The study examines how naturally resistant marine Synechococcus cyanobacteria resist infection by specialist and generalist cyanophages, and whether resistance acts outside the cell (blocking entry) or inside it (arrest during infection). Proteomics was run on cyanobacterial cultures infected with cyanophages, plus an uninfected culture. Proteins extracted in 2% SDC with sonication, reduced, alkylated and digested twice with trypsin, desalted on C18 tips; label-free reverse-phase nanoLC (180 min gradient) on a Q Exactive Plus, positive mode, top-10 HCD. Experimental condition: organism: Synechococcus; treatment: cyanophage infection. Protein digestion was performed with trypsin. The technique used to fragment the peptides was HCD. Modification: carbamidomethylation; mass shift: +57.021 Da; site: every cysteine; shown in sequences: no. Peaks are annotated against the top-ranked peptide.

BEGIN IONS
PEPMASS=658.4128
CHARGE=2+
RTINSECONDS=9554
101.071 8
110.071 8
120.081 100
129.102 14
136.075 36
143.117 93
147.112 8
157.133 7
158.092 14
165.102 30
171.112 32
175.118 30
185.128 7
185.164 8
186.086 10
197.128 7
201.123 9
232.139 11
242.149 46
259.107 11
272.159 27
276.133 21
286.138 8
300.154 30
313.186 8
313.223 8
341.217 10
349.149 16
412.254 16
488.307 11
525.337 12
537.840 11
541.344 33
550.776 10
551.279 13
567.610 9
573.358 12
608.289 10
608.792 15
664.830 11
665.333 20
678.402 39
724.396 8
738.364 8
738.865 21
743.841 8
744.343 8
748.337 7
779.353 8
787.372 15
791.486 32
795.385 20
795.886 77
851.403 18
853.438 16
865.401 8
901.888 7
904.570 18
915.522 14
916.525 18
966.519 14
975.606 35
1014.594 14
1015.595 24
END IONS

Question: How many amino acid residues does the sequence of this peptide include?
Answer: A total of 13 residues.

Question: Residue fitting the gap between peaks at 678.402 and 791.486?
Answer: The spacing of 113.084 matches leucine or isoleucine (L/I), whose residue mass is 113.084.

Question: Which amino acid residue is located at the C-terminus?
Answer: Residue: arginine (R).

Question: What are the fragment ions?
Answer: a2 = 143.117, b3 = 242.149, y6 = 678.402, y9 = 975.606, y5 = 541.344, y7 = 791.486, b2 = 171.112, y1 = 175.118, y8 = 904.570, b5 = 412.254, y1-NH3 = 158.092, b6 = 525.337, y11 2+ = 573.358, y10 2+ = 537.840, y9 2+ = 488.307, b4 = 341.217, a4 = 313.223, imm H = 110.071

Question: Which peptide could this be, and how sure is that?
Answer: GIAVAILHPGLVR
ID confidence: 99%

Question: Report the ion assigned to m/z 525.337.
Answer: m/z 525.337 is b6: the first 6 residues (GIAVAI), charge 1+.

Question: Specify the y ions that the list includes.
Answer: y1, y5, y6, y7, y8, y9, y10 and y11.

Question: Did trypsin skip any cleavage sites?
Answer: Zero.

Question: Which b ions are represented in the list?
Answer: b2, b3, b4, b5 and b6.